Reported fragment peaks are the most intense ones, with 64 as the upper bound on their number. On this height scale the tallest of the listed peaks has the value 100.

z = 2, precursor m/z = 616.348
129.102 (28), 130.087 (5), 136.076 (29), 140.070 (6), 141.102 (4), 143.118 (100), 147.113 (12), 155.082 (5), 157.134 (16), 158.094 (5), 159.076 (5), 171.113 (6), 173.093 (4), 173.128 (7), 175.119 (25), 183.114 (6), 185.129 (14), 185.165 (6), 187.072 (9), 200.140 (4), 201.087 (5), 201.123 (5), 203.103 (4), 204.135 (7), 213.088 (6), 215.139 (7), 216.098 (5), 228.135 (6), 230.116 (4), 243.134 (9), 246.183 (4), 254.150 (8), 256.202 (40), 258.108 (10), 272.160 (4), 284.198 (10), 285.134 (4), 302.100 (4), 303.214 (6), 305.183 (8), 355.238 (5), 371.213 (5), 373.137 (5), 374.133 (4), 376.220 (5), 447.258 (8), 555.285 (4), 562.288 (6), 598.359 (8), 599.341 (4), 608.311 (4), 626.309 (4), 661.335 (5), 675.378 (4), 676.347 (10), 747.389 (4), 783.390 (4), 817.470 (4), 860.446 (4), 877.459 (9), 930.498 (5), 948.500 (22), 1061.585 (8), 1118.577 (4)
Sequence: [Carbamidomethyl]-ILATTLDAATGK
Confidence: highly likely, 90%
Not ruled out: none found
Modifications: carbamidomethylation on the N-terminus
Matched intensity: 61%
Bonds covered: 9 of 11
From protein: Isocitrate dehydrogenase [NADP] (icdA, Q1LGX5)
Position in protein: 633-644
Measured neutral mass: 1230.681 Da
Order not shown by the fragments: T4-L6
Peaks accounted for: y1-H2O 129.102, y1-NH3 130.087, a1 143.118, y1 147.113, int AT-H2O 155.082, int LA-CO 157.134, int TG 159.076, b1 171.113, int AT 173.093, int LA 185.129, int DA 187.072, int TT 203.103, y2 204.135, int TL 215.139, int ATG 230.116, a2 256.202, int DAA 258.108, b2 284.198, y3 305.183, b3 355.238, y4 376.220, y5 447.258, y6 562.288, y9-NH3 860.446, y9 877.459, y10-H2O 930.498, y10 948.500, y11 1061.585

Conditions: The biological material was derived from Cupriavidus metallidurans CH34. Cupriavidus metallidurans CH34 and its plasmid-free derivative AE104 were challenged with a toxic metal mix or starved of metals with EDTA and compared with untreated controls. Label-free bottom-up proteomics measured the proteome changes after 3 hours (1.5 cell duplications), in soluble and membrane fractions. Sample details: medium: Tris-buffered mineral salt medium with sodium gluconate. Digest: trypsin. Tandem mass spectra were obtained on Orbitrap Exploris 480 by means of HCD fragmentation.